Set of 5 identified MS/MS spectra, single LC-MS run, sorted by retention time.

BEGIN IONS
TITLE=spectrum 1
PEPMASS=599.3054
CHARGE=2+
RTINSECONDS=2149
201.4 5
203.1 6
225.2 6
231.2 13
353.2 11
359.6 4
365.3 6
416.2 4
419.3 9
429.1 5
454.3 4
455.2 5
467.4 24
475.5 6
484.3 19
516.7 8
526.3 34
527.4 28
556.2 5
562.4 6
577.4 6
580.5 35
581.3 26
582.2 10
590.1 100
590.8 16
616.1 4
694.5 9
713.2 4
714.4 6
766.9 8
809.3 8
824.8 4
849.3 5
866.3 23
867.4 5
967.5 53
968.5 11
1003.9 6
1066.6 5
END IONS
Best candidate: MVTGDNINTAR(+6)
Reliability: 0.99
Alternative assignments: none close
Mass error: +4.0 ppm
Annotation: 203.1 [a2], 231.2 [b2], 353.2 [y3], 467.4 [y4], 484.3 [y9(2+)], 562.4 [y5-H2O], 580.5 [y5], 590.1 [parent-H2O(2+)], 694.5 [y6], 713.2 [b7-H2O], 714.4 [b7-NH3], 809.3 [y7], 866.3 [y8], 867.4 [y8 M+1], 967.5 [y9], 968.5 [y9 M+1], 1066.6 [y10]

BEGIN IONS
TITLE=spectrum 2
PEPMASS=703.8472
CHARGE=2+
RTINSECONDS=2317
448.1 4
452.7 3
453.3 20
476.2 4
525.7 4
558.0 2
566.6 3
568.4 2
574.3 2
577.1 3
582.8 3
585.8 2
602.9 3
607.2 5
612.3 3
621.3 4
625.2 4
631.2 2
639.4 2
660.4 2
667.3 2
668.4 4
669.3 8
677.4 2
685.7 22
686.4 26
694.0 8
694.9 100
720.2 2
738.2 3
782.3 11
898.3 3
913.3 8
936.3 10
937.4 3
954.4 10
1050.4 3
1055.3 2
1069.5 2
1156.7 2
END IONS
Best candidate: ELNHMLTDTGNR(+6)
Reliability: 0.99
Alternative assignments: none close
Mass error: +5.9 ppm
Annotation: 453.3 [y4], 476.2 [b4-H2O], 525.7 [y9(2+)], 582.8 [y10(2+)], 607.2 [b5-H2O], 625.2 [b5], 669.3 [y6], 694.9 [parent-H2O(2+)], 738.2 [b6], 782.3 [y7], 913.3 [y8], 936.3 [b8-H2O], 954.4 [b8], 1050.4 [y9]

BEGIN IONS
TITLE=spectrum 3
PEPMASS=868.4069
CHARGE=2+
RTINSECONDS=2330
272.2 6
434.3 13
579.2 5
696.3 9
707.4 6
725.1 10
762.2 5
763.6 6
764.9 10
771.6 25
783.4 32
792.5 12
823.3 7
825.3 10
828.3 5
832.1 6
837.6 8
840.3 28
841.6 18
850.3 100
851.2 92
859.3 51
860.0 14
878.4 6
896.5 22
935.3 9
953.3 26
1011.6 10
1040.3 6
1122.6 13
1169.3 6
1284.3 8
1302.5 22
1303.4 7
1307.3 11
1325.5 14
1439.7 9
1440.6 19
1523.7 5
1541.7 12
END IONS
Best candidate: GHTDSVQDISFDHSGK(+6)
Reliability: 0.99
Alternative assignments: none close
Mass error: +5.1 ppm
Annotation: 434.3 [y4], 579.2 [b6-H2O], 696.3 [y6], 707.4 [b7-H2O], 725.1 [b7], 771.6 [y14(2+)], 783.4 [y7], 792.5 [b15(2+)], 823.3 [b8-NH3], 840.3 [b8], 859.3 [parent-H2O(2+)], 878.4 [y8-H2O], 896.5 [y8], 935.3 [b9-H2O], 953.3 [b9], 1011.6 [y9], 1040.3 [b10], 1122.6 [y10-NH3], 1169.3 [b11-H2O], 1302.5 [b12], 1303.4 [b12 M+1], 1325.5 [y12], 1439.7 [b13], 1440.6 [y13], 1523.7 [y14-H2O], 1541.7 [y14]

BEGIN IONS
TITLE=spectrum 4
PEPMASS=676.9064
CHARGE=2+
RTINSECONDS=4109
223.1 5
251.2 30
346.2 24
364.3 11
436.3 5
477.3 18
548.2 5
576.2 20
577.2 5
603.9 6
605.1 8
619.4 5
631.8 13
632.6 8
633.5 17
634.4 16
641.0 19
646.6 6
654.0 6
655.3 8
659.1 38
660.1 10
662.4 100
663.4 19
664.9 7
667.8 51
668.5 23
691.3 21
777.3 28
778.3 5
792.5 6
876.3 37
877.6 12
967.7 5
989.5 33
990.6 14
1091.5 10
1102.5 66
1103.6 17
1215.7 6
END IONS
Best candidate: HLLLVDPEGVVR(+6)
Reliability: 0.99
Alternative assignments: none close
Mass error: +4.7 ppm
Annotation: 223.1 [a2], 251.2 [b2], 346.2 [b3-H2O], 364.3 [b3], 436.3 [y4], 477.3 [b4], 576.2 [b5], 577.2 [b5 M+1], 662.4 [y6], 663.4 [y6 M+1], 667.8 [parent-H2O(2+)], 691.3 [b6], 777.3 [y7], 778.3 [y7 M+1], 876.3 [y8], 989.5 [y9], 990.6 [y9 M+1], 1102.5 [y10], 1103.6 [y10 M+1], 1215.7 [y11]

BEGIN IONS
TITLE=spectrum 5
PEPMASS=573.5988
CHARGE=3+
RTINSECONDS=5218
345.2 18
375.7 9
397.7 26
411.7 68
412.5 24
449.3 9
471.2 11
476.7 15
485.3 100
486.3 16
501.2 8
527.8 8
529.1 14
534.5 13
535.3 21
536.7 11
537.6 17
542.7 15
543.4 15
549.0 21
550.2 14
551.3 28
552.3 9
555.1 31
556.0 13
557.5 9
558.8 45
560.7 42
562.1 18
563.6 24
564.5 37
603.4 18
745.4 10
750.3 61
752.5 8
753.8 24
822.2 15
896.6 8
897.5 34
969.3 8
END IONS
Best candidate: DPPHNNFFFFDGMK(+6)
Reliability: 0.90
Alternative assignments: none close
Mass error: +5.3 ppm
Annotation: 375.7 [y6(2+)], 411.7 [b7(2+)], 449.3 [y7(2+)], 485.3 [b8(2+)], 558.8 [b9(2+)], 603.4 [y5], 750.3 [y6], 753.8 [y12(2+)], 822.2 [b7], 897.5 [y7], 969.3 [b8]

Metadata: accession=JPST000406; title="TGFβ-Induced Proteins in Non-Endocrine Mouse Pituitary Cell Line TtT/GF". Sample source (organism): Mus musculus. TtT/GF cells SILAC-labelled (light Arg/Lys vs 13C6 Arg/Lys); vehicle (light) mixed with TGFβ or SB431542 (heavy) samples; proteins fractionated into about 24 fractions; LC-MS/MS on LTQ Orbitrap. Recorded for this sample: strain: TtT/GF; material: cultured cells; silac mix: vehicle (light) and SB431542 TGFβ receptor I inhibitor (heavy); fraction: fraction 7. Protease used: trypsin. The spectra were recorded on LTQ Orbitrap. Fragment masses are of low resolution, good to about 0.5 m/z.